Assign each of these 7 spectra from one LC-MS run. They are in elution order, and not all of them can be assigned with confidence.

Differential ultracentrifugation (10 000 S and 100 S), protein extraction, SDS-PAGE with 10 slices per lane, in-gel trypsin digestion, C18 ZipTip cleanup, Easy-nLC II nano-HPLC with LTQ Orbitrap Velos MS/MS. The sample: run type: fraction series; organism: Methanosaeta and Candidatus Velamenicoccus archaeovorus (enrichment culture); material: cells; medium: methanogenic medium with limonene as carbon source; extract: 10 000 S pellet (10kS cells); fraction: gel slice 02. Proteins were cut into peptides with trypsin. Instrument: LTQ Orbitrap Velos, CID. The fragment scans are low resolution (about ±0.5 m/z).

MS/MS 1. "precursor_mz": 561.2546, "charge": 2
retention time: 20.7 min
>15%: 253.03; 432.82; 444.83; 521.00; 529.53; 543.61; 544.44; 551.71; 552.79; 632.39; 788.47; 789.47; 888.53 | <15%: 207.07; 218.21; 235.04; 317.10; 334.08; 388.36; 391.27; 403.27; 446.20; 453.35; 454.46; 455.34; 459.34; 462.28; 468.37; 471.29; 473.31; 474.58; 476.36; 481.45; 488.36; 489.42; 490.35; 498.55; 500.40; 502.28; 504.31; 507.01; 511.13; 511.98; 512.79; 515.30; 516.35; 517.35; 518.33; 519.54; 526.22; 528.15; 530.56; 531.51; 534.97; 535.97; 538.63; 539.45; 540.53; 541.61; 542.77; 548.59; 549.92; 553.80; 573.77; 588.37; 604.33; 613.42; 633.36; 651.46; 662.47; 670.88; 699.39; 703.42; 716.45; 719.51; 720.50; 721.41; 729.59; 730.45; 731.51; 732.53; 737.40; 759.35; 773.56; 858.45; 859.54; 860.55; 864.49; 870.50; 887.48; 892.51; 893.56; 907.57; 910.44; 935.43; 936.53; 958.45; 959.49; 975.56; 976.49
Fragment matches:
y2 218.21
y4 403.27
y5 518.33
y6 632.39
y7 731.51
y8 788.47
y9 935.43
b2 334.08
b3 391.27
b4 490.35
b5 604.33
b9 975.56
b7-NH3 759.35
b8-NH3 887.48
b9-NH3 958.45
a4 462.28
y6 isotope 633.36
y7 isotope 732.53
y8 isotope 789.47
y9 isotope 936.53
b9-NH3 isotope 959.49
Call: WM[Oxidation]GVNN[Deamidated]GQAK (prob. 0.80); alternatively WM[Oxidation]GVN[Deamidated]NGQAK (prob. 0.15)
The fragments leave the site open.

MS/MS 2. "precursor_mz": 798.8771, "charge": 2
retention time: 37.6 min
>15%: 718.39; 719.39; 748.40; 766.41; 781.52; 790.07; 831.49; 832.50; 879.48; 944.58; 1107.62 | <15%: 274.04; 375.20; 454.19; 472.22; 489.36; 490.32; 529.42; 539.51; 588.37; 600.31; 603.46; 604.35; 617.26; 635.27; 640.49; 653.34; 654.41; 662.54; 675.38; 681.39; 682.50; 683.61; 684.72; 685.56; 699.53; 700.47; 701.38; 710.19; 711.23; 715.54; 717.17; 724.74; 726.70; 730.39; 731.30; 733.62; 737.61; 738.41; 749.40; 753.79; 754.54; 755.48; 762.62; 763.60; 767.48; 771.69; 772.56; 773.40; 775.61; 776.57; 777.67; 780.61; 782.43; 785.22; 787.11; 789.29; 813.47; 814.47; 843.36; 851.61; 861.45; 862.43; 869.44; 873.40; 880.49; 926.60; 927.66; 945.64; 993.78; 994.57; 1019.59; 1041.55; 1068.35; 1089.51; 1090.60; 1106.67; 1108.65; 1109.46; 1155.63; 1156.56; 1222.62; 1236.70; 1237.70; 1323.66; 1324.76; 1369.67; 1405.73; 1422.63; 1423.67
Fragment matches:
y3 375.20
y4 489.36
y5 604.35
y6 718.39
y7 831.49
y8 944.58
y9 1107.62
y10 1236.70
b6 653.34
b7 766.41
b8 879.48
b11 1222.62
b13 1422.63
y6-H2O 700.47
y6-NH3 701.38
y7-H2O 813.47
y7-NH3 814.47
y8-H2O 926.60
b6-H2O 635.27
b7-H2O 748.40
b8-H2O 861.45
b13-NH3 1405.73
a7 738.41
precursor-H2O²⁺ 790.07
b6 isotope 654.41
y6 isotope 719.39
b7-H2O isotope 749.40
b7 isotope 767.48
y7 isotope 832.50
b8-H2O isotope 862.43
b8 isotope 880.49
y8-H2O isotope 927.66
y8 isotope 945.64
y9 isotope 1108.65
y10 isotope 1237.70
b13 isotope 1423.67
Call: SGESEYLINN[Deamidated]NTVR (prob. 0.75); alternatively SGESEYLIN[Deamidated]NNTVR (prob. 0.20)
The fragments leave the site open.

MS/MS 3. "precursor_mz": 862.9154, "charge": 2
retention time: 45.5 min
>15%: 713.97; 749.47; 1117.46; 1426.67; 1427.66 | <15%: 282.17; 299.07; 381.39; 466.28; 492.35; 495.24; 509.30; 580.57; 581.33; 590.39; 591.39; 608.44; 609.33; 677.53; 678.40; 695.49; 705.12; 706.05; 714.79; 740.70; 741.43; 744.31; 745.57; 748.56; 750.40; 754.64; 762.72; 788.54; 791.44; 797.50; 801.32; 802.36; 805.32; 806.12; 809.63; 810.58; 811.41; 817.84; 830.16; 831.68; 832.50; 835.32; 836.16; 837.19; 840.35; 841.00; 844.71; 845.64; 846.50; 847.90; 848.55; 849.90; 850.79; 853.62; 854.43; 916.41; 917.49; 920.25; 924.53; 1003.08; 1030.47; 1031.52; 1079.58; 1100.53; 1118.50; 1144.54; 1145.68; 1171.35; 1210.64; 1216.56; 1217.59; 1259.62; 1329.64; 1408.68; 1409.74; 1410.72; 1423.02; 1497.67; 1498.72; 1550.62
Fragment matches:
y3 466.28
y4 581.33
y5 744.31
y6 801.32
y7 916.41
y8 1030.47
y9 1117.46
y10 1216.56
y12 1426.67
y12²⁺ 713.97
y13 1497.67
y13²⁺ 749.47
b3 299.07
b6 608.44
b7 695.49
b8 809.63
b11 1144.54
y9-NH3 1100.53
y12-NH3 1409.74
b6-NH3 591.39
b6 isotope 609.33
y6 isotope 802.36
b8 isotope 810.58
y7 isotope 917.49
y8 isotope 1031.52
y9 isotope 1118.50
b11 isotope 1145.68
y10 isotope 1217.59
y12-NH3 isotope 1410.72
y12 isotope 1427.66
y13 isotope 1498.72
Call: NIAPLVSNN[Deamidated]GYDYQR (prob. 0.99)
Modifications: deamidation on N9
Chemical formula: C75H113N21O26
Monoisotopic mass: 1723.8166 Da

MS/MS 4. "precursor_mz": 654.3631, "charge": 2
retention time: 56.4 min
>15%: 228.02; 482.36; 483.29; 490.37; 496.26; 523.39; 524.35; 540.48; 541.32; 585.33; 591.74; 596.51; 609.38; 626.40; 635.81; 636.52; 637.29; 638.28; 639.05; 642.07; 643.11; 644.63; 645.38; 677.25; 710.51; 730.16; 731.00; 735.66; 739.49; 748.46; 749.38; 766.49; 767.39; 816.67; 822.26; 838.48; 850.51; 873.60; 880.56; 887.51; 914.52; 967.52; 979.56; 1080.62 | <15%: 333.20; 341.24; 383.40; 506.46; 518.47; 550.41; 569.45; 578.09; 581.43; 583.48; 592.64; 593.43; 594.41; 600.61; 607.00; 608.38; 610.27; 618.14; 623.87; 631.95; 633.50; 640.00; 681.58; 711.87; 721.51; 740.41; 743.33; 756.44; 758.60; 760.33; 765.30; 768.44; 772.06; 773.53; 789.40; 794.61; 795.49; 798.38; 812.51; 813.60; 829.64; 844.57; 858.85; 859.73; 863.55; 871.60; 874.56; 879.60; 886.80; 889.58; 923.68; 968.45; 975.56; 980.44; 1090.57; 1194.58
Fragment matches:
y3 333.20
y4 496.26
y5 609.38
y6 710.51
y7 767.39
y8 880.56
y9 967.52
y10 1080.62
y11 1194.58
b3 341.24
b5 541.32
b8 812.51
b9 975.56
b10 1090.57
b5-H2O 523.39
precursor-H2O²⁺ 645.38
y7 isotope 768.44
y9 isotope 968.45
Call: LNISLGTLYN[Deamidated]AK (prob. 0.99)
Modifications: deamidation on N10
Chemical formula: C59H98N14O19
Monoisotopic mass: 1306.7133 Da

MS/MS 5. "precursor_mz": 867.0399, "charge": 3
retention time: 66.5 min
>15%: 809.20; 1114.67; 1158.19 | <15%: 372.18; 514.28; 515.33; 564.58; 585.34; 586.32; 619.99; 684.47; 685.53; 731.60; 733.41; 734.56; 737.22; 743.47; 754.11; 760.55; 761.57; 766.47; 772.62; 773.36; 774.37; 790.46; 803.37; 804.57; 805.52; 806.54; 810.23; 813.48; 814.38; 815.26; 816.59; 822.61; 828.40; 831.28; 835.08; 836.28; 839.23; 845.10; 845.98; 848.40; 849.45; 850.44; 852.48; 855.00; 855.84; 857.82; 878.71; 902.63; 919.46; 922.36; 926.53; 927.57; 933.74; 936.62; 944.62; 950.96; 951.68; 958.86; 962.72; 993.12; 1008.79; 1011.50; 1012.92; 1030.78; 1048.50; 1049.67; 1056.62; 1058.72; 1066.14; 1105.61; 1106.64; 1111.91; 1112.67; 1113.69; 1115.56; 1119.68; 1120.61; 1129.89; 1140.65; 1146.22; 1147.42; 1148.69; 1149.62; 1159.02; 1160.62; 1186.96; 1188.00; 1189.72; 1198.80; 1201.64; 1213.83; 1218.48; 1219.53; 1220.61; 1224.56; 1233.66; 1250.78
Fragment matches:
y6 733.41
y7 848.40
y8 1011.50
y16²⁺ 950.96
y19²⁺ 1114.67
y19³⁺ 743.47
y20²⁺ 1158.19
b4 372.18
b21²⁺ 1198.80
y13-H2O²⁺ 813.48
y21-H2O³⁺ 809.20
y20³⁺ or y12²⁺ 772.62
b22-NH3²⁺ or b22-H2O²⁺ 1218.48
y6 isotope 734.56
Call: VGQSPDDGSLVSWMEYDYNHN[Deamidated]GK (prob. 0.80); alternatively VGQSPDDGSLVSWMEYDYN[Deamidated]HNGK (prob. 0.15)
The fragments leave the site open.

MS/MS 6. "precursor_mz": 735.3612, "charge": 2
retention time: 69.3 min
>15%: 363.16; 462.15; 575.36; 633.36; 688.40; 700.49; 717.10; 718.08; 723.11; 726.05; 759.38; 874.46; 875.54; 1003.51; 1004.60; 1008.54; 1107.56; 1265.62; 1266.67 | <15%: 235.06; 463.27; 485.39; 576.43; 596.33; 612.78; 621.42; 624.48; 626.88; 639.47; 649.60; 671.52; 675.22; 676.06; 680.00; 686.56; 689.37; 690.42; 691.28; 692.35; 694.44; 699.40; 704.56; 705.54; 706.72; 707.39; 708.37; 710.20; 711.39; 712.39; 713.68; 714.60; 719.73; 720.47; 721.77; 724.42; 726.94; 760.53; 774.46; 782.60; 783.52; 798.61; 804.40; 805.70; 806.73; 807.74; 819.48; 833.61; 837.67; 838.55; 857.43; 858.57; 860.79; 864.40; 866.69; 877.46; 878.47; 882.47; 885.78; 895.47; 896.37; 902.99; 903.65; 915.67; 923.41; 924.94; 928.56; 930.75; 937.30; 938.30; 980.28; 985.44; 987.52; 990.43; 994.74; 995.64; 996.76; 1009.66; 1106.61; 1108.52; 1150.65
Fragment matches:
y3 363.16
y4 462.15
y5 575.36
y6 688.40
y7 759.38
y8 874.46
y9 1003.51
y10 1150.65
y11 1265.62
y11²⁺ 633.36
b5 596.33
b6 711.39
b8 895.47
b9 1008.54
b10 1107.56
y8-NH3 857.43
y9-H2O 985.44
b9-H2O 990.43
precursor-H2O²⁺ 726.05
y4 isotope 463.27
y5 isotope 576.43
y6 isotope 689.37
y7 isotope 760.53
y8 isotope 875.54
b8 isotope 896.37
y9 isotope 1004.60
b9 isotope 1009.66
b10 isotope 1108.52
y11 isotope 1266.67
Call: GFN[Deamidated]FEDAILVSEK (prob. 0.98)
Modifications: deamidation on N3
Chemical formula: C67H100N14O23
Monoisotopic mass: 1468.7086 Da

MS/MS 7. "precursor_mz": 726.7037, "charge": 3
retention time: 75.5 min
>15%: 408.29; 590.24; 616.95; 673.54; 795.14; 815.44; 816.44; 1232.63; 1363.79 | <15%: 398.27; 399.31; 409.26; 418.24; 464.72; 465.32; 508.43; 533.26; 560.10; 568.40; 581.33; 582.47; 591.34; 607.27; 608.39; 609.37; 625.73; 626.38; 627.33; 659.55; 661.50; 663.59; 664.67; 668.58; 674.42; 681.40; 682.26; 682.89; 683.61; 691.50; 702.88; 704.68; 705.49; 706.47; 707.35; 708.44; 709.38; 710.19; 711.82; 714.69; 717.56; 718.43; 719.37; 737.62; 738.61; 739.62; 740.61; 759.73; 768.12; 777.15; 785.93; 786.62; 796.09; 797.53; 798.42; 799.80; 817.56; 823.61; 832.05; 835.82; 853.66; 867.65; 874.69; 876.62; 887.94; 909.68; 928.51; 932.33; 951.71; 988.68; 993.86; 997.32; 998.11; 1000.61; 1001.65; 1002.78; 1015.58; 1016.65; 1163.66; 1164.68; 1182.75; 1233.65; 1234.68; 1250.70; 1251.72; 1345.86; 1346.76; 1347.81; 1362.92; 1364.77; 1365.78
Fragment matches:
y3 418.24
y4 533.26
y5 590.24
y6 661.50
y7 718.43
y8 815.44
y8²⁺ 408.29
y9 928.51
y10 1015.58
b6 626.38
b7 739.62
b8 853.66
b9 1000.61
b10 1163.66
b10²⁺ 582.47
b11 1250.70
b12 1363.79
b15²⁺ 795.14
b16²⁺ 823.61
b6-H2O 608.39
b11-H2O 1232.63
b11-H2O²⁺ 616.95
b12-NH3 1346.76
b12-H2O²⁺ 673.54
y5 isotope 591.34
b6 isotope 627.33
y7 isotope 719.37
b7 isotope 740.61
y8 isotope 816.44
b9 isotope 1001.65
y10 isotope 1016.65
b10 isotope 1164.68
b11-H2O isotope 1233.65
b11 isotope 1251.72
b12-NH3 isotope 1347.81
b12 isotope 1364.77
Call: ALLDNVINFYSLPGAGN[Deamidated]GWR (prob. 0.98)
Modifications: deamidation on N17
Chemical formula: C100H148N26O29
Monoisotopic mass: 2177.0906 Da